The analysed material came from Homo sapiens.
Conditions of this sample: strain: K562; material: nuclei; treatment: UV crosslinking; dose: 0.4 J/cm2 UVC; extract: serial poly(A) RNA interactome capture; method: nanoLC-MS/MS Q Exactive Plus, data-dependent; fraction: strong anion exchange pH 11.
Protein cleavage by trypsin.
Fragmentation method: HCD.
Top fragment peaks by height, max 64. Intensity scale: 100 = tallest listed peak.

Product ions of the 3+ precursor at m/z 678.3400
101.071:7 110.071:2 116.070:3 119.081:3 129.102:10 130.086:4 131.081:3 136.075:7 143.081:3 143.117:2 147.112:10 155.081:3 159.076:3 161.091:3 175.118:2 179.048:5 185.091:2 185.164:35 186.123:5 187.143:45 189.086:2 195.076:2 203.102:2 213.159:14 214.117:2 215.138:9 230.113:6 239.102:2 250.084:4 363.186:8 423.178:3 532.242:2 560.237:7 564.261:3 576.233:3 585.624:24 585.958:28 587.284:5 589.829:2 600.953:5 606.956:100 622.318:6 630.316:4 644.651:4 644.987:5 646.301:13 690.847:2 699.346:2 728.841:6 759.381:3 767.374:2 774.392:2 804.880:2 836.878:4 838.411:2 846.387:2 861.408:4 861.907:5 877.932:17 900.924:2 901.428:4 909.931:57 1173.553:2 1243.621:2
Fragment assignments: 147.11 [y1+ +K], 363.19 [y3+ +SE], 646.30 [y6+ +PAD], 774.39 [y7+ +K], 1243.62 [y11+], 622.32 [y11++], 690.85 [y12++ +H], 759.38 [y13++ +H], 861.41 [y15++ +GM(ox)], 909.93 [y16++ +P], 606.96 [y16+++], 644.65 [y17+++ +L], 215.14 [b2+ +TL], 129.10 [y1-H2O+], 130.09 [y1-NH3+], 877.93 [y16-CH4SO++], 900.92 [y16-H2O++], 187.14 [a2+], 576.23 [int. PGM(ox)HH], 101.07 [immonium Q], 110.07 [immonium H], 644.99 [y17+++ isotope], 861.91 [y15++ isotope], 901.43 [y16-H2O++ isotope]
Sequence: TLPGM(ox)HHPIQMKPADSEK, 0.85; or TLPGMHHPIQM(ox)KPADSEK, 0.05
The site of the modification is ambiguous.
Elemental formula: C87H141N25O27S2
Precursor mass error: +5.5 ppm
Share of listed intensity explained: 60%
Cleavages seen: 10 of 17